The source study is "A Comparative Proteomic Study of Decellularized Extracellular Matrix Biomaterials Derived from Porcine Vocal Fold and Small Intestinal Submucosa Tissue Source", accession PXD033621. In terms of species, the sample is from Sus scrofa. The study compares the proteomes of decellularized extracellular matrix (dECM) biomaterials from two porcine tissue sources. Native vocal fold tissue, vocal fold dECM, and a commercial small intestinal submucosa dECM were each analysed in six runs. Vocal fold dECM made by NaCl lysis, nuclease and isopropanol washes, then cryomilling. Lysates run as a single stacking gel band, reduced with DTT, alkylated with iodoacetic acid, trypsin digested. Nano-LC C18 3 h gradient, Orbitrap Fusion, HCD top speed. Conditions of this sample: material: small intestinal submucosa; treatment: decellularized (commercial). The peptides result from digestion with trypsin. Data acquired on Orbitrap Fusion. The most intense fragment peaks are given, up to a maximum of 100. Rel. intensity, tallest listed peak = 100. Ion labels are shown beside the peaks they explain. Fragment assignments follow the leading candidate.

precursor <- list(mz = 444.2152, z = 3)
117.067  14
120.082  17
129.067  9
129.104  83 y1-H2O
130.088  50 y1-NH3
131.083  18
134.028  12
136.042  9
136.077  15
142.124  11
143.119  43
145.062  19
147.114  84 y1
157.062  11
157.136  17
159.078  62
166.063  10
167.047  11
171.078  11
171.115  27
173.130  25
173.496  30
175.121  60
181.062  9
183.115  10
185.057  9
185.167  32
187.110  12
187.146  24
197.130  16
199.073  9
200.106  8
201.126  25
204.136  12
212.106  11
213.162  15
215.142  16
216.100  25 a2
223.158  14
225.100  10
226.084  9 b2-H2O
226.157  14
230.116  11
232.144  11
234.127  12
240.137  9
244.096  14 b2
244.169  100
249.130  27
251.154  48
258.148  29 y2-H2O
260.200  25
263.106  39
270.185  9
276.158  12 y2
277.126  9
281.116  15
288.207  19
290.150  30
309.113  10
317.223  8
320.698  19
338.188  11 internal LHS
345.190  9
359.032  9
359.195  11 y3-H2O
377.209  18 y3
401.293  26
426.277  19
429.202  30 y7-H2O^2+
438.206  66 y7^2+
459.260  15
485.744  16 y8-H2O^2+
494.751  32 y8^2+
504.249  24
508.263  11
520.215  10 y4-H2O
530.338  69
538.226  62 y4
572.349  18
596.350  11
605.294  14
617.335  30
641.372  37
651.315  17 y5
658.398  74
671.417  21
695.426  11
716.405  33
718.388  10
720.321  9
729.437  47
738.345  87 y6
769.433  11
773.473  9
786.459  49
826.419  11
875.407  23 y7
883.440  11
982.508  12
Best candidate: NEVLHSIC[Carboxymethyl]TEK
Match confidence: 0.99
Alternatives: none found
Formula: C55H91N15O21S | Calculated mass: 1329.6235 Da | Precursor error: +0.2 ppm | Intensity explained: 29% | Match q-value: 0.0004 | Observed mass: 1329.624 Da | Residues whose order the peaks leave open: N1-E2
Apparently also in the isolation window: TGAQELLR [z=2] - 159.078 b2, 175.121 y1, 230.116 b3, 288.207 y2, 401.293 y3, 530.338 y4, 658.398 y5, 729.437 y6, 786.459 y7